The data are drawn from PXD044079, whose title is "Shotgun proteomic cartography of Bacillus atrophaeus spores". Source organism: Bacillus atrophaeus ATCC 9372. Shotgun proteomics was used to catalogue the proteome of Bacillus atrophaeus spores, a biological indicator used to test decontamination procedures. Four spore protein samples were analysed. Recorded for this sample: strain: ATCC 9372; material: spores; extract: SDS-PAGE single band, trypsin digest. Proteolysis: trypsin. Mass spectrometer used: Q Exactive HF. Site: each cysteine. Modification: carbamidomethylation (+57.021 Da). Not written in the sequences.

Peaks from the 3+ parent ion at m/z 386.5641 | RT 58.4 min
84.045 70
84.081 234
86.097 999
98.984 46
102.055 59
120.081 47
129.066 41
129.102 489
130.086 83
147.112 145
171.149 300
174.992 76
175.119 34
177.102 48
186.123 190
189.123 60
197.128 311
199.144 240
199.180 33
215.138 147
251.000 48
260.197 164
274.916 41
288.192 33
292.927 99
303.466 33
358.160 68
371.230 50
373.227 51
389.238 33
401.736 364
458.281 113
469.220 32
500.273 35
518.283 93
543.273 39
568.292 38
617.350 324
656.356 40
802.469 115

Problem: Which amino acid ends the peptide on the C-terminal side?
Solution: Lysine (K).

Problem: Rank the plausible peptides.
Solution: ELIGKVEELK [confident]

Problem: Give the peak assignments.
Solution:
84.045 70 immonium E-H2O
84.081 234 immonium K-NH3
86.097 999 immonium L/I
98.984 46 n/a
102.055 59 a1
120.081 47 n/a
129.066 41 n/a
129.102 489 y1-H2O
130.086 83 y1-NH3
147.112 145 y1
171.149 300 n/a
174.992 76 n/a
175.119 34 n/a
177.102 48 n/a
186.123 190 int GK
189.123 60 n/a
197.128 311 n/a
199.144 240 n/a
199.180 33 n/a
215.138 147 a2
251.000 48 n/a
260.197 164 y2
274.916 41 n/a
288.192 33 n/a
292.927 99 n/a
303.466 33 n/a
358.160 68 int VEE
371.230 50 y3-H2O
373.227 51 y6 2+
389.238 33 y3
401.736 364 y7 2+
458.281 113 y8 2+
469.220 32 n/a
500.273 35 y4-H2O
518.283 93 y4
543.273 39 n/a
568.292 38 n/a
617.350 324 y5
656.356 40 n/a
802.469 115 y7